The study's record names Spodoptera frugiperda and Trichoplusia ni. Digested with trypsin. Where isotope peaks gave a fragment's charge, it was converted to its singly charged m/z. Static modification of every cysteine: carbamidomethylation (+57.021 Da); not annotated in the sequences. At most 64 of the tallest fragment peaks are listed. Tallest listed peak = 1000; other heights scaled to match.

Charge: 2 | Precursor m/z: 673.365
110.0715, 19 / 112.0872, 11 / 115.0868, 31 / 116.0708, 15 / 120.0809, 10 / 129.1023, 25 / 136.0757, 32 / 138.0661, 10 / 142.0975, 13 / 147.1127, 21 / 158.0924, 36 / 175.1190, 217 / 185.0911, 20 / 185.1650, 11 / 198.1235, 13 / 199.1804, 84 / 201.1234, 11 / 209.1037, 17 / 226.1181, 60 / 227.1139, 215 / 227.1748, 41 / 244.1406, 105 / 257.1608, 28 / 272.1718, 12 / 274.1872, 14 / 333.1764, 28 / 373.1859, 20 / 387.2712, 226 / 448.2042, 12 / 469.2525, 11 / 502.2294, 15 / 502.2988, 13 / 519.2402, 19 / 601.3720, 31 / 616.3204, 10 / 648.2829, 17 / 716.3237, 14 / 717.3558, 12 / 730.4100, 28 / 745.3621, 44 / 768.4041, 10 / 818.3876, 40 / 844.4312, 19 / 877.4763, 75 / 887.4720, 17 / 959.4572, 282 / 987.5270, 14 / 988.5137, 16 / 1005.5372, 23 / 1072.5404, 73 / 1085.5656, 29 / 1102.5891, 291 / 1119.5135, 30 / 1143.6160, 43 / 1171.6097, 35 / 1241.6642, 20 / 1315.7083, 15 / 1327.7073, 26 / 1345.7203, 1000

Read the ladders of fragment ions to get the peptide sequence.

Given a precursor m/z of 673.365 and a charge of 2+, the neutral mass equals 1344.715 Da.

y series, read from the C-terminus, beginning at water plus a proton (19.018):
y1 175.1190: +156.1012 = R
y2 274.1872: +99.0682 = V
y3 387.2712: +113.0840 = L/I
y4 502.2988: +115.0276 = D
y5 601.3720: +99.0732 = V
y6 730.4100: +129.0380 = E
y7 877.4763: +147.0663 = F
y8 1005.5372: +128.0609 = Q
y9 1102.5891: +97.0519 = P
From the last y ion up to MH+: 243.13 = possibly D + K, or R + S (order not shown)

b series from the N-terminal end, starting value H+ (1.007):
b2 244.1406: +243.1333 = possibly D + K, or R + S (order not shown)
b4 469.2525: +225.1119 = possibly P + Q (order not shown)
b5 616.3204: +147.0679 = F
b6 745.3621: +129.0417 = E
b7 844.4312: +99.0691 = V
b8 959.4572: +115.0260 = D
b9 1072.5404: +113.0832 = L/I
b10 1171.6097: +99.0693 = V
Last b -> MH+ - H2O (whole peptide): 156.10 = R

The steps fix <243.1333>PQFEVDLVR, where a mass stands for residues that they leave open. I and L are not distinguished.

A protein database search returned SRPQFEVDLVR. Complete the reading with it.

The gap of 243.1333 is SR, calculated 243.133.
The peptide's calculated mass is 1344.715 Da.

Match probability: 99%
Labelled peaks: 175.1190 y1, 274.1872 y2, 387.2712 y3, 502.2988 y4, 601.3720 y5, 730.4100 y6, 877.4763 y7, 1005.5372 y8, 1102.5891 y9, 244.1406 b2, 469.2525 b4, 616.3204 b5, 745.3621 b6, 373.1859 b6++, 844.4312 b7, 959.4572 b8, 1072.5404 b9, 1171.6097 b10, 158.0924 y1-NH3, 257.1608 y2-NH3, 987.5270 y8-H2O, 988.5137 y8-NH3, 1085.5656 y9-NH3, 1241.6642 y10-NH3, 227.1139 b2-NH3, 1143.6160 a10, 1345.7203 precursor, 198.1235 internal PQ-CO, 226.1181 internal PQ, 502.2294 internal PQFE, 716.3237 internal PQFEVD, 112.0872 immonium R-NH3, 120.0809 immonium F